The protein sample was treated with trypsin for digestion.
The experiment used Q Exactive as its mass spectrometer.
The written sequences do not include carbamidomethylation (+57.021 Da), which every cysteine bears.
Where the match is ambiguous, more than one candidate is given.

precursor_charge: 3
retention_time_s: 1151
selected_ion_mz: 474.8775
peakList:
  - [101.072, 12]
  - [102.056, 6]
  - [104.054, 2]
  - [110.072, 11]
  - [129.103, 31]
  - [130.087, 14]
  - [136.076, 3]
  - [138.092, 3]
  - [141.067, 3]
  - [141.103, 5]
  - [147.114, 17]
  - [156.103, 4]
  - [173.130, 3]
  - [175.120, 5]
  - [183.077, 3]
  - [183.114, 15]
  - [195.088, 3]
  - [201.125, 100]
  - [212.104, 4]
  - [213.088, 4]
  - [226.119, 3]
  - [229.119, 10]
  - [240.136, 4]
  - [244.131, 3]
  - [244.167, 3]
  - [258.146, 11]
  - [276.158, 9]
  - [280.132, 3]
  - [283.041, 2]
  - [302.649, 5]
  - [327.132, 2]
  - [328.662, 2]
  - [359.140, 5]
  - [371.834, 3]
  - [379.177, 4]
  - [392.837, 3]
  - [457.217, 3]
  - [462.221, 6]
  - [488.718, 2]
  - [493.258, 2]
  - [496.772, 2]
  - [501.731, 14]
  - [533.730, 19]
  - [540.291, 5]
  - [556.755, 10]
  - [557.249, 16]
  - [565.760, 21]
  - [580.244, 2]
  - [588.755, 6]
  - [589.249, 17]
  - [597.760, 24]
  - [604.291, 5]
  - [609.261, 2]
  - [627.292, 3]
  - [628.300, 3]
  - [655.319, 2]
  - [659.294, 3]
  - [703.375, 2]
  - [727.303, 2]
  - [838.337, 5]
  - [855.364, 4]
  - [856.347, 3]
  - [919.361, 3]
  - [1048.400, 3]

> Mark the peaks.
201.125: a2, 129.103: y1-H2O, 597.760: y10^2+, 565.760: y10-CH4SO^2+, 533.730: y9^2+, 147.114: y1, 589.249: y10-NH3^2+, 130.087: y1-NH3, 501.731: y9-CH4SO^2+, 101.072: immonium Q, 258.146: y2-H2O, 229.119: b2, 276.158: y2, 102.056: immonium E, 588.755: y10-H2O^2+, 462.221: y4, 457.217: int. QGRD, 104.054: immonium M, 609.261: y5

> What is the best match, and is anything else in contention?
DLQGRDEM[Oxidation]GEEK
ID confidence: very strong, 99%
Other possibilities: none found